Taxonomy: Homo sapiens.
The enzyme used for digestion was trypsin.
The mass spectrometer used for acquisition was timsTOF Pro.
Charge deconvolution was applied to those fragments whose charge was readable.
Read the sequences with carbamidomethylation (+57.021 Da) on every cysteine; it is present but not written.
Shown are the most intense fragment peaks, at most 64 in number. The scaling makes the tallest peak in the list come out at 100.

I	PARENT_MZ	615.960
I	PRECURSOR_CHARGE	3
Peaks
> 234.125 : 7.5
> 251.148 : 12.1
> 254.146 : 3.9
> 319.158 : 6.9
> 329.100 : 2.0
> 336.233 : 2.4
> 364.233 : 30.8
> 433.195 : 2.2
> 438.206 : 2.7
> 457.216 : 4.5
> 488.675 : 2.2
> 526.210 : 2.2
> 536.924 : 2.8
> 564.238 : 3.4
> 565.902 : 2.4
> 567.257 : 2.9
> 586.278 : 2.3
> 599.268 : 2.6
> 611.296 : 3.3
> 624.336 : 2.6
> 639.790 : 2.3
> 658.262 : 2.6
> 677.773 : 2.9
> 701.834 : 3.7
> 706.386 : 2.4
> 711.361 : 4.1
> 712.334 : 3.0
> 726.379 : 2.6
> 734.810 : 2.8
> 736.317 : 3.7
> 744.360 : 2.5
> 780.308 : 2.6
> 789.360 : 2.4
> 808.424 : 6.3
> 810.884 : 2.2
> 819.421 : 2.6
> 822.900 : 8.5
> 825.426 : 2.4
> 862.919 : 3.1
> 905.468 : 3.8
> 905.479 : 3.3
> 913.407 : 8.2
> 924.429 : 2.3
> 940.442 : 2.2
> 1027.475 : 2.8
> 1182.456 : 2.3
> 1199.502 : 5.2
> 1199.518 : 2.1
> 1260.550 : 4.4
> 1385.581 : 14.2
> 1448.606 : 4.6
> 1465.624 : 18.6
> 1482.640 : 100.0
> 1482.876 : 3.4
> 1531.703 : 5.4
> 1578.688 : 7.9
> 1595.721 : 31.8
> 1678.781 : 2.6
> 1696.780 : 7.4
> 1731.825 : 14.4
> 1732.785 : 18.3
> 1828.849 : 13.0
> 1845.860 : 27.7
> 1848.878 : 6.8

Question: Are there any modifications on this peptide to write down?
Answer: No, there is none to report.

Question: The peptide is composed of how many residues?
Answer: Number of residues: 16.

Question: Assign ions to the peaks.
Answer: 319.158: y(3), 712.334: y(6), 913.407: y(8), 457.216: y(8)++, 1027.475: y(9), 1199.502: y(11), 1385.581: y(12), 1482.640: y(13), 1595.721: y(14), 1732.785: y(15), 251.148: b(2), 364.233: b(3), 819.421: b(7), 438.206: y(4)-H2O, 567.257: y(5)-NH3, 1182.456: y(11)-NH3, 1465.624: y(13)-NH3, 1578.688: y(14)-NH3, 789.360: y(14)-H2O++, 1845.860: precursor

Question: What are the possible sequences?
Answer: LHIPWGDNSNQQHGDK - 0.99

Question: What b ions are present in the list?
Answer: b2, b3 and b7.